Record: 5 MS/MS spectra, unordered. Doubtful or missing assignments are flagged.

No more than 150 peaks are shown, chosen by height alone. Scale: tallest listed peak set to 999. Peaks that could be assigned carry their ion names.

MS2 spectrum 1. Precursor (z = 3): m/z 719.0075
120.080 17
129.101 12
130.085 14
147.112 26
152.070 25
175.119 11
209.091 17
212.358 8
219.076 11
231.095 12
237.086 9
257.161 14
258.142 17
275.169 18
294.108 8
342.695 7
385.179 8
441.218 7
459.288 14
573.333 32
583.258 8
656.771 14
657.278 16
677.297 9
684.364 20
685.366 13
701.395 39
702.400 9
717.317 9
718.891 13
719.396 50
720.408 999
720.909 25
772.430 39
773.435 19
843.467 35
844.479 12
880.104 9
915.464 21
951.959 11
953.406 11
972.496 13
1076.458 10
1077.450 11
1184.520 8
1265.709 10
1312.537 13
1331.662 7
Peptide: not identified

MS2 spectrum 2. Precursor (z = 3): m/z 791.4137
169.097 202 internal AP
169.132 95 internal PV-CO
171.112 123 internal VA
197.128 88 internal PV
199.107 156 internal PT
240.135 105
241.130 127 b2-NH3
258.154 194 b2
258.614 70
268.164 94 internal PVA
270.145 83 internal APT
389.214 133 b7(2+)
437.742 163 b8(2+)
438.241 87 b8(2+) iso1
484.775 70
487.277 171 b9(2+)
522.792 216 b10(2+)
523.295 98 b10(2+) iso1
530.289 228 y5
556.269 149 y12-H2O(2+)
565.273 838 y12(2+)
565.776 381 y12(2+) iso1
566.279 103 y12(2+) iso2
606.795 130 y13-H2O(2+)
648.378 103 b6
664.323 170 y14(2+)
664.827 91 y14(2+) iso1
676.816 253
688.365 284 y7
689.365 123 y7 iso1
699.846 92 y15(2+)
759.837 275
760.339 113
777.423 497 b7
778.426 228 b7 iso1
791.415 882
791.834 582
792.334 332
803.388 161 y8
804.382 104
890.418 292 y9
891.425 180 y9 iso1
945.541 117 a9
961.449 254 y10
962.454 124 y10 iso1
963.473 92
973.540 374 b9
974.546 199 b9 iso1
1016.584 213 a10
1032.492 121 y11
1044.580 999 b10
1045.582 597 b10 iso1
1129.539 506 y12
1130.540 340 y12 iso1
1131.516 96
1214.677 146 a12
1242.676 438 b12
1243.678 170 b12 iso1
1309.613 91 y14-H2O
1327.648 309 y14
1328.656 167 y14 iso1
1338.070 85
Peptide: TRPPPVEPVAPTPAASN[+0.9840]GTPASQK as its M+1 isotope (90%)
Modifications: deamidation on N17
Theoretical neutral mass: 2370.2179 Da

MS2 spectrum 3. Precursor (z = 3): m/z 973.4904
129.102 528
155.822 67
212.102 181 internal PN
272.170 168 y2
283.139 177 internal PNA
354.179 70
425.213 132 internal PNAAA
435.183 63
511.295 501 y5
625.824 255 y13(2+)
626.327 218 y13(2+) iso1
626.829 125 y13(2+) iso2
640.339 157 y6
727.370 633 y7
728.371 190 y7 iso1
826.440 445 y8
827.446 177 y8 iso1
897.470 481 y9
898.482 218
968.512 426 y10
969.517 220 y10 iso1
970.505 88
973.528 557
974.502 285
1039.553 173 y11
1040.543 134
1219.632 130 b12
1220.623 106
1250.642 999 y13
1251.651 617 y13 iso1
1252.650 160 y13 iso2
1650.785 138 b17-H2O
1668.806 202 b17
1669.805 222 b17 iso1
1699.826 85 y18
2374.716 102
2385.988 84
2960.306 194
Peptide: GLKPSYQSSTGISSSSTPNAAAVSEPAAPR (90%)
Modifications: none
Theoretical neutral mass: 2917.4417 Da
Precursor error: +2.6 ppm

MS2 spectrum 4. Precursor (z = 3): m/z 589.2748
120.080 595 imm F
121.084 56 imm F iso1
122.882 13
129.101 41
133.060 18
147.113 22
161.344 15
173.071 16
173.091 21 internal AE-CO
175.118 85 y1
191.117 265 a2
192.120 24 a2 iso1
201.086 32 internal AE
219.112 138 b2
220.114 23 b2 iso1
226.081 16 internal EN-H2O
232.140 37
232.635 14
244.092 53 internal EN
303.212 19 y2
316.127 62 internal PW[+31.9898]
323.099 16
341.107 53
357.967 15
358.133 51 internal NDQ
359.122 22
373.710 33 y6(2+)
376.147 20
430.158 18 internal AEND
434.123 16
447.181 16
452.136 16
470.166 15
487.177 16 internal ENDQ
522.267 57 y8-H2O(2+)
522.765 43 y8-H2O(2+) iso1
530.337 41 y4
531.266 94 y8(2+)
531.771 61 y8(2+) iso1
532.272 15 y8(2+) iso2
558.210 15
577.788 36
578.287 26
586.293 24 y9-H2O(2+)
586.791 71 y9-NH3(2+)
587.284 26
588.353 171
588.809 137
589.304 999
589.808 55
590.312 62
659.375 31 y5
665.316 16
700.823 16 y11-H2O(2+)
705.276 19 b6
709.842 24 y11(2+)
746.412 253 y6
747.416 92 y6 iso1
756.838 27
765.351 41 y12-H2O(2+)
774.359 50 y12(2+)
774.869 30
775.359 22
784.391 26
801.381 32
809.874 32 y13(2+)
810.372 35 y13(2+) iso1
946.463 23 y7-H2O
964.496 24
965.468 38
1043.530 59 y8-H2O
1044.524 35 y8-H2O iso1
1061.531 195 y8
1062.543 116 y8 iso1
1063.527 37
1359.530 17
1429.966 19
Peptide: FAENDQPW[+31.9898]SENIKR (90%)
Modifications: dioxidation on W8
Theoretical neutral mass: 1764.8067 Da
Precursor error: -2.4 ppm

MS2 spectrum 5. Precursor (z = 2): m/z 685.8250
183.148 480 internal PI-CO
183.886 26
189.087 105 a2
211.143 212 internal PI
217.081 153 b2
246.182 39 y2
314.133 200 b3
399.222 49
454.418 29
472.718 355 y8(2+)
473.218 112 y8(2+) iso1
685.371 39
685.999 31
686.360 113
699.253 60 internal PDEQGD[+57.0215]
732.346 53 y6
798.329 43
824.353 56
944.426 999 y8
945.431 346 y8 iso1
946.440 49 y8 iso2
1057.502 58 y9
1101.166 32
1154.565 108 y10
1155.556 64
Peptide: SEPIPDEQGD[+57.0215]VK (20%); else SEPIPDE[+57.0215]QGDVK (20%)
Too few site-determining ions to place the modification firmly.

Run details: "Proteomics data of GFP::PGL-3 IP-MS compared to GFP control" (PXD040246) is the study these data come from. Species: Caenorhabditis elegans. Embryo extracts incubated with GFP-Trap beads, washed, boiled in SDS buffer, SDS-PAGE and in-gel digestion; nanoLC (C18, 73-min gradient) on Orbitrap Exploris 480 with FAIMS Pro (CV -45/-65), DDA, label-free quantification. Sample conditions: material: embryos; treatment: heat stress (26 °C); extract: GFP-Trap immunoprecipitation. Digestion was done with trypsin. The measurements used Orbitrap Exploris 480 as the mass spectrometer and HCD for fragmentation.